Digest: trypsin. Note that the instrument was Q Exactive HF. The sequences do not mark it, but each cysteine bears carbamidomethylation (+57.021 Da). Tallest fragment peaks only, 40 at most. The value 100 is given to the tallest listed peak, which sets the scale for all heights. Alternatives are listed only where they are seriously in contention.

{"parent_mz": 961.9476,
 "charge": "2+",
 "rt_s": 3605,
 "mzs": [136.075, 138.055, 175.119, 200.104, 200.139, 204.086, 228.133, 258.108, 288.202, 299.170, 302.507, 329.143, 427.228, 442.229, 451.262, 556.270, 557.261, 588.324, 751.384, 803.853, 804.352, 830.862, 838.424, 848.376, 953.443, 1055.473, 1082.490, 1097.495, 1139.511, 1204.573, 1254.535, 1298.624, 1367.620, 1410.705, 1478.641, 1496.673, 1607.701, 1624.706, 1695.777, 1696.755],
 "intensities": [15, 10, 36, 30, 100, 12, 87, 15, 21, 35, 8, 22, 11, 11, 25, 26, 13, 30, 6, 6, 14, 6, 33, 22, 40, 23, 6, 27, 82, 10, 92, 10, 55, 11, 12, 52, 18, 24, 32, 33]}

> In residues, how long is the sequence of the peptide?
Number of residues: 16.

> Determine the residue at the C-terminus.
R, arginine.

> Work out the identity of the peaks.
175.12 is y1+, 288.20 is y2+, 451.26 is y3+, 588.32 is y4+, 751.38 is y5+, 838.42 is y6+, 953.44 is y7+, 1082.49 is y8+, 1139.51 is y9+, 1254.54 is y10+, 1367.62 is y11+, 1496.67 is y12+, 1624.71 is y13+, 1695.78 is y14+, 848.38 is y14++, 228.13 is b2+, 299.17 is b3+, 427.23 is b4+, 556.27 is b5+, 1478.64 is y12-H2O+, 1607.70 is y13-NH3+, 803.85 is y13-H2O++, 804.35 is y13-NH3++, 200.14 is a2+, 200.10 is int AQ, 258.11 is int QE, 329.14 is int AQE, 442.23 is int IAQE, 136.08 is imm. Y

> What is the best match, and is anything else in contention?
NIAQELDGEDSYHYLR
Probability: 99%

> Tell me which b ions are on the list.
b2, b3, b4 and b5.

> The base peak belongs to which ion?
m/z 200.139: a2+, the first 2 residues (NI), charge 1+, minus CO.

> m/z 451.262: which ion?
The identity of the m/z 451.262 peak is y3+: the last 3 residues (YLR), charge 1+.